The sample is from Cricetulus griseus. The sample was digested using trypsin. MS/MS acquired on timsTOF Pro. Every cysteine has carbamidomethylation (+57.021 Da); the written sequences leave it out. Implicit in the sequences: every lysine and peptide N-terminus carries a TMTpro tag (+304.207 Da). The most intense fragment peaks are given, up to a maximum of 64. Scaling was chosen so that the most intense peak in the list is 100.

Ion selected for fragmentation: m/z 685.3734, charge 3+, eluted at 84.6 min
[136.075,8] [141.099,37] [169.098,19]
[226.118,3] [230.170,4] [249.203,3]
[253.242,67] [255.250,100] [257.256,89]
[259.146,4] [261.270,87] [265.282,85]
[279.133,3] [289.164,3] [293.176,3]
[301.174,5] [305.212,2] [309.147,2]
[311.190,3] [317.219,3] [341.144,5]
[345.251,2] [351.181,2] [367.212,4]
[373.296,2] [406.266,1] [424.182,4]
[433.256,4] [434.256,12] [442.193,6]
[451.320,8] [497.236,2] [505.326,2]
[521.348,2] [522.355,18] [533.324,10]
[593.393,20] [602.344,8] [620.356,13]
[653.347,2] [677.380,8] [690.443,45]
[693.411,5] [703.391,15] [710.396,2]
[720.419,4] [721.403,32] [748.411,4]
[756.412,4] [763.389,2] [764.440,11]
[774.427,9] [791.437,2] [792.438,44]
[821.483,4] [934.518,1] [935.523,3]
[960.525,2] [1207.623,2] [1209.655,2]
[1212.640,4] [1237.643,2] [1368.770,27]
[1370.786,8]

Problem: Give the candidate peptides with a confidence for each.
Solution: EVSTAPAGTDMPAAK
Posterior probability: 0.99

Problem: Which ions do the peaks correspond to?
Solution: int(PAG) = 226.118, tag ion = 305.212, b1 = 434.256, int(PAGTD) = 442.193, y1 = 451.320, a2 = 505.326, y2 = 522.355, b2 = 533.324, y3 = 593.393, b3-H2O = 602.344, b3 = 620.356, y4 = 690.443, a4 = 693.411, b4-H2O = 703.391, b4 = 721.403, a5 = 764.440, b5-H2O = 774.427, b5 = 792.438, y5 = 821.483, b7 = 960.525

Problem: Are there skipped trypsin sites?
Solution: No site was missed.

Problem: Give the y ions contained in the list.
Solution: y1, y2, y3, y4 and y5.

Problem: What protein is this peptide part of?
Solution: Polycomb protein EED (Eed, A0A8C2LI29), residues 5 to 19.

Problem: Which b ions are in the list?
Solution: b1, b2, b3, b4, b5 and b7.